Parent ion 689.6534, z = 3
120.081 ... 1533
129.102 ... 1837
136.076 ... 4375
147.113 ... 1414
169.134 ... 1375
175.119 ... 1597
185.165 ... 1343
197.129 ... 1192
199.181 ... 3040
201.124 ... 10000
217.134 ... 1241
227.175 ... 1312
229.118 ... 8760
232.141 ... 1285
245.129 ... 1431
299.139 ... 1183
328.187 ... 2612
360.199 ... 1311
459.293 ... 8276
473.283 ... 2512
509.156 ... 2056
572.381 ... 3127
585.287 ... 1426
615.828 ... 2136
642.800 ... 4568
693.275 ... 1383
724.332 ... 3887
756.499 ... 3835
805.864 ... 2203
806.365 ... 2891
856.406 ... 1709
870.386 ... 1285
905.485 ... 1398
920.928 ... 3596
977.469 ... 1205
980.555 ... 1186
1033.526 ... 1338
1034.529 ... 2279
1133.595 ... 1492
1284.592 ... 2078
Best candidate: DIVEYYN[Deamidated]DSNGSHVLQGR
Assignment confidence: 0.80
Also possible: DIVEYYNDSN[Deamidated]GSHVLQGR - 0.15
Same sequence; the site is what is uncertain.
Source protein: Zinc-alpha-2-glycoprotein (AZGP1, P25311); Location: 103-120; Neutral mass: 2065.938 Da
Fragment ions under the best match: immonium Y (136.076), y1 (175.119), a2 (201.124), b2 (229.118), y2 (232.141), b3 (328.187), y3 (360.199), y4 (473.283), y11 2+ (585.287), y12 2+ (642.800), y13 2+ (724.332), y14 2+ (805.864), y14 2+ isotope (806.365), y15 2+ (870.386), y12 (1284.592)

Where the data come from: The material is from Homo sapiens. Sample conditions: material: saliva; clinical group: healthy; fraction: 2. The sample was digested using trypsin. These are HCD spectra.